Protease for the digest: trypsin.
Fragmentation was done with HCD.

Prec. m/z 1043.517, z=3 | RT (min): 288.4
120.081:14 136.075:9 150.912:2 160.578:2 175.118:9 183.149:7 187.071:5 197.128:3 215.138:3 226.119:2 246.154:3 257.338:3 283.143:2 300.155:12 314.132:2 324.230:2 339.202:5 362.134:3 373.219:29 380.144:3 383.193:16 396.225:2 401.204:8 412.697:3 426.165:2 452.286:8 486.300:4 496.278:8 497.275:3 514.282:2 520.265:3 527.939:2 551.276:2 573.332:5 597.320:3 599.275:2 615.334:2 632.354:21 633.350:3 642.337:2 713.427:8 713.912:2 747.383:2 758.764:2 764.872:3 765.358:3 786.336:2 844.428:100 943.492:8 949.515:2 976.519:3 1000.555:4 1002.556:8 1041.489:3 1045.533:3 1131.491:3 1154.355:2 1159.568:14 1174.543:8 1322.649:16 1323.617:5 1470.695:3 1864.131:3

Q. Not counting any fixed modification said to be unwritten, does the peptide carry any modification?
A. The answer is no.

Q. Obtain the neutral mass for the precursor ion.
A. The m/z less the proton mass (1.00728), all multiplied by 3, is 3127.529 Da.

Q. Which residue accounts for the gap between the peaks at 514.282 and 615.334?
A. The peaks are 101.052 apart, matching threonine (T) with residue mass 101.048.

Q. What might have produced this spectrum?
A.
1) GELTITTDVEDLSTALFYDTVPDTWVAR, almost certain

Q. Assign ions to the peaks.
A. 120.08 [imm(F)], 136.08 [imm(Y)], 175.12 [y1], 187.07 [b2], 197.13 [int VP], 215.14 [int LT], 246.15 [y2], 300.16 [b3], 314.13 [int PDT], 362.13 [int YDT-H2O], 380.14 [int YDT], 383.19 [b4-H2O], 401.20 [b4], 426.17 [int FYD], 496.28 [b5-H2O], 514.28 [b5], 597.32 [b6-H2O], 615.33 [b6], 632.35 [y5], 747.38 [y6], 844.43 [y7], 943.49 [y8], 1041.49 [b10-H2O], 1159.57 [y10], 1174.54 [b11], 1322.65 [y11]

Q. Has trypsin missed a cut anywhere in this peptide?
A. No missed cleavages.

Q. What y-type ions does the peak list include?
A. y1, y2, y5, y6, y7, y8, y10 and y11.

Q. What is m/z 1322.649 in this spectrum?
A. The peak at m/z 1322.649 comes from y11, that is, the last 11 residues (YDTVPDTWVAR), charge 1+.

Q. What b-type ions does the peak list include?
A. b2, b3, b4, b5, b6 and b11.